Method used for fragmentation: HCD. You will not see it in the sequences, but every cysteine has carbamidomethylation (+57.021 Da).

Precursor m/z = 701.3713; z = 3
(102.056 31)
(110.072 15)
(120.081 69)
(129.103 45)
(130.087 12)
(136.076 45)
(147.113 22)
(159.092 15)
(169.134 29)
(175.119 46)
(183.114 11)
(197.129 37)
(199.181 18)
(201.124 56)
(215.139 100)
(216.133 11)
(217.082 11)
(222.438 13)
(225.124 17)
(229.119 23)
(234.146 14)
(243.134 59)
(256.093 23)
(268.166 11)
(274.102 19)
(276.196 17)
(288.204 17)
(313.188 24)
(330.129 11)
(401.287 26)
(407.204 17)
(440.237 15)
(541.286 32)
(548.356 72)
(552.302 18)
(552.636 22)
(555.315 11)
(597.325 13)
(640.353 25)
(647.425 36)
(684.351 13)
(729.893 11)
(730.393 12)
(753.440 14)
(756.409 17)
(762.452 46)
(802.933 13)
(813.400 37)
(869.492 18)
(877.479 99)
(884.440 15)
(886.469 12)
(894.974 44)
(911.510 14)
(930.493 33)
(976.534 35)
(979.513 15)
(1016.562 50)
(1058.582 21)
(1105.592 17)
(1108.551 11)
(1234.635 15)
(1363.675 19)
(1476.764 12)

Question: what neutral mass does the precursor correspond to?
2101.092 Da, obtained as 3 × (m/z − 1.00728).

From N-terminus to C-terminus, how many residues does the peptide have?
Peptide length = 18 residues.

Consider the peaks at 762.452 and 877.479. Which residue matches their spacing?
The difference is 115.027, which corresponds to aspartate (D), residue mass 115.027.

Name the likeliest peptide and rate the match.
ELAPSKLEEEVDDVFLIR
Probability: 0.99

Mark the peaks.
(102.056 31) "a1+"
(110.072 15) "?"
(120.081 69) "immonium F"
(129.103 45) "?"
(130.087 12) "?"
(136.076 45) "?"
(147.113 22) "?"
(159.092 15) "?"
(169.134 29) "?"
(175.119 46) "y1+"
(183.114 11) "?"
(197.129 37) "?"
(199.181 18) "?"
(201.124 56) "internal EV-CO"
(215.139 100) "a2+"
(216.133 11) "internal SK"
(217.082 11) "?"
(222.438 13) "?"
(225.124 17) "b2-H2O+"
(229.119 23) "internal EV"
(234.146 14) "?"
(243.134 59) "b2+"
(256.093 23) "?"
(268.166 11) "?"
(274.102 19) "?"
(276.196 17) "?"
(288.204 17) "y2+"
(313.188 24) "internal PSK"
(330.129 11) "internal VDD"
(401.287 26) "y3+"
(407.204 17) "?"
(440.237 15) "?"
(541.286 32) "?"
(548.356 72) "y4+"
(552.302 18) "?"
(552.636 22) "?"
(555.315 11) "internal PSKLE"
(597.325 13) "?"
(640.353 25) "?"
(647.425 36) "y5+"
(684.351 13) "?"
(729.893 11) "?"
(730.393 12) "?"
(753.440 14) "?"
(756.409 17) "?"
(762.452 46) "y6+"
(802.933 13) "y13++"
(813.400 37) "?"
(869.492 18) "?"
(877.479 99) "y7+"
(884.440 15) "?"
(886.469 12) "y15-NH3++"
(894.974 44) "y15++"
(911.510 14) "?"
(930.493 33) "y16++"
(976.534 35) "?"
(979.513 15) "b9-H2O+"
(1016.562 50) "?"
(1058.582 21) "?"
(1105.592 17) "y9+"
(1108.551 11) "b10-H2O+"
(1234.635 15) "y10+"
(1363.675 19) "y11+"
(1476.764 12) "y12+"

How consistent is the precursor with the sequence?
Taking 701.3720 as the calculated m/z, the error equals -1.1 ppm.

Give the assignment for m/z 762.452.
m/z: 762.452 | Ion: y6+ | Description: the last 6 residues (DVFLIR), charge 1+

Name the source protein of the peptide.
G-rich sequence factor 1 (GRSF1, Q12849), residues 136 to 153.

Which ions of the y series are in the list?
y1, y2, y3, y4, y5, y6, y7, y9, y10, y11, y12, y13, y15 and y16.